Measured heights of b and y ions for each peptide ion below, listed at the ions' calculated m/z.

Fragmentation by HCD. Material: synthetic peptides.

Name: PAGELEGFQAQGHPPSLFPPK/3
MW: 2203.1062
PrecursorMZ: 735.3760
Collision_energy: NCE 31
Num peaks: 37
147.113 8 y_1
169.097 34 b_2
171.113 2 y_3^2
226.119 17 b_3
244.166 24 y_2
341.218 100 y_3
355.161 32 b_4
441.758 9 y_8^2
468.245 11 b_5
488.287 6 y_4
510.287 2 y_9^2
538.798 2 y_10^2
597.288 13 b_6
638.346 6 y_12^2
654.309 6 b_7
661.810 9 b_13^2
702.375 4 y_13^2
710.336 4 b_14^2
775.909 4 y_14^2
785.456 5 y_7
801.378 4 b_8
802.379 7 b_16^2
804.420 22 y_15^2
858.921 10 b_17^2
868.941 21 y_16^2
882.508 49 y_8
925.483 14 y_17^2
929.436 3 b_9
932.455 11 b_18^2
990.005 3 y_18^2
1018.515 21 y_19^2
1054.034 13 y_20^2
1076.589 7 y_10
1185.553 4 b_12
1204.647 3 y_11
1275.684 5 y_12
1322.612 6 b_13

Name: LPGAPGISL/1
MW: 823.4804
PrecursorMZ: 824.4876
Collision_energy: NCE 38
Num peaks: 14
132.102 1 y_1
211.144 9 b_2
219.134 22 y_2
268.166 100 b_3
332.218 5 y_3
339.203 23 b_4
389.239 2 y_4
436.255 1 b_5
486.292 61 y_5
493.277 16 b_6
557.329 3 y_6
606.361 2 b_7
693.393 1 b_8
711.404 5 y_8

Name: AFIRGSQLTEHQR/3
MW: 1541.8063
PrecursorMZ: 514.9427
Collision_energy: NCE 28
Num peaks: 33
175.119 16 y_1
219.113 17 b_2
220.622 24 y_3^2
244.653 1 b_4^2
285.143 8 y_4^2
303.178 24 y_2
316.679 2 b_6^2
332.197 2 b_3
335.667 37 y_5^2
380.709 19 b_7^2
392.209 17 y_6^2
437.251 10 b_8^2
440.236 59 y_3
456.238 2 y_7^2
487.775 20 b_9^2
499.754 1 y_8^2
528.265 5 y_9^2
545.319 1 b_5
552.296 3 b_10^2
569.279 69 y_4
606.316 7 y_10^2
620.825 9 b_11^2
632.352 10 b_6
662.858 60 y_11^2
670.327 100 y_5
684.855 5 b_12^2
736.392 18 y_12^2
760.410 72 b_7
783.411 19 y_6
873.494 22 b_8
911.469 1 y_7
974.542 6 b_9
1103.584 9 b_10

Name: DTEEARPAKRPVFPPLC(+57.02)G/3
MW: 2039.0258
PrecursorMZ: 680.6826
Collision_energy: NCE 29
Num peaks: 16
217.082 7 b_2
236.070 57 y_2
346.124 1 b_3
446.207 3 y_4
543.260 8 y_5
577.799 3 b_10^2
675.860 3 b_12^2
702.305 2 b_6
749.394 34 b_13^2
783.440 1 y_14^2
789.396 1 y_7
797.920 8 b_14^2
846.447 4 b_15^2
847.962 1 y_15^2
902.989 100 b_16^2
912.483 3 y_16^2

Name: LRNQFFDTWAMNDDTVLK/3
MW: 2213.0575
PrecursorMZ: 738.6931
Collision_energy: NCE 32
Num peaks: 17
147.113 82 y_1
260.197 54 y_2
330.185 7 b_5^2
511.756 26 b_8^2
512.294 29 b_4
575.340 12 y_5
640.315 11 b_10^2
659.362 40 b_5
690.367 30 y_6
804.410 99 y_7
806.431 37 b_6
921.458 96 b_7
935.450 97 y_8
1006.487 100 y_9
1022.505 84 b_8
1208.585 14 b_9
1279.622 30 b_10

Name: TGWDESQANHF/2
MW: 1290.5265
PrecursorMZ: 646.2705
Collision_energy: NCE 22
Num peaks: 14
159.076 16 b_2
166.086 46 y_1
303.145 10 y_2
345.156 20 b_3
460.183 29 b_4
488.225 25 y_4
567.236 65 y_9^2
589.225 13 b_5
595.747 15 y_10^2
616.284 20 y_5
703.316 42 y_6
832.358 40 y_7
947.385 100 y_8
1133.465 12 y_9

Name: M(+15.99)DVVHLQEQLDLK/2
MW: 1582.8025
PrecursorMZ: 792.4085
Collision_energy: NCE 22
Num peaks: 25
147.113 19 y_1
260.197 100 y_2
263.070 7 b_2
362.138 41 b_3
375.224 17 y_3
461.206 33 b_4
488.308 5 y_4
562.309 22 y_9^2
598.265 23 b_5
611.843 8 y_10^2
616.366 15 y_5
661.377 34 y_11^2
662.814 30 b_11^2
711.349 25 b_6
719.356 19 b_12^2
745.409 8 y_6
839.408 9 b_7
873.468 25 y_7
968.451 8 b_8
986.552 36 y_8
1123.611 62 y_9
1209.593 11 b_10
1222.679 23 y_10
1324.620 69 b_11
1437.704 17 b_12

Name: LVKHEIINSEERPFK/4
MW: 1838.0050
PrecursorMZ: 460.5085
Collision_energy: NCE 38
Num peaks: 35
147.113 51 y_1
183.117 11 y_4^3
213.160 19 b_2
239.660 5 b_4^2
274.171 7 y_4^2
294.181 15 y_2
304.182 23 b_5^2
338.692 21 y_5^2
341.255 3 b_3
360.724 16 b_6^2
391.234 40 y_3
403.214 9 y_6^2
417.266 3 b_7^2
446.730 36 y_7^2
478.314 10 b_4
483.600 2 b_12^3
500.260 21 y_12^3
503.751 36 y_8^2
542.958 5 y_13^3
547.335 36 y_4
560.293 19 y_9^2
607.356 74 b_5
616.835 5 y_10^2
676.378 98 y_5
681.357 10 y_11^2
720.440 26 b_6
724.896 2 b_12^2
749.886 24 y_12^2
805.420 54 y_6
813.934 3 y_13^2
892.452 98 y_7
1006.495 100 y_8
1119.579 26 y_9
1232.663 17 y_10
1361.706 7 y_11

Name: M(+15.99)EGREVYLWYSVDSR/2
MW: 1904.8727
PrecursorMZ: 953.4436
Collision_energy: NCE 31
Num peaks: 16
175.119 15 y_1
262.151 100 y_2
377.178 3 y_3
563.278 6 y_5
619.250 2 b_5
726.342 6 y_6
815.405 36 y_13^2
879.926 6 y_14^2
912.421 21 y_7
994.466 4 b_8
1025.505 8 y_8
1180.546 3 b_9
1188.568 11 y_9
1287.637 6 y_10
1416.679 6 y_11
1644.736 8 b_13

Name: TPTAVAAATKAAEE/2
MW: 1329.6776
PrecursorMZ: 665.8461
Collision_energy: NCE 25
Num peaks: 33
148.060 21 y_1
199.108 33 b_2
277.103 24 y_2
300.155 16 b_3
348.140 9 y_3
371.193 73 b_4
419.177 9 y_4
431.219 1 y_9^2
456.761 2 b_10^2
470.261 89 b_5
480.753 3 y_10^2
492.280 12 b_11^2
527.798 13 b_12^2
541.298 43 b_6
547.272 18 y_5
566.796 3 y_12^2
592.320 41 b_13^2
612.335 26 b_7
615.322 30 y_13^2
648.320 33 y_6
683.372 17 b_8
719.357 43 y_7
784.420 6 b_9
790.394 59 y_8
861.431 100 y_9
912.515 4 b_10
960.500 36 y_10
983.552 8 b_11
1031.537 14 y_11
1054.589 16 b_12
1132.584 13 y_12
1183.632 7 b_13
1229.637 1 y_13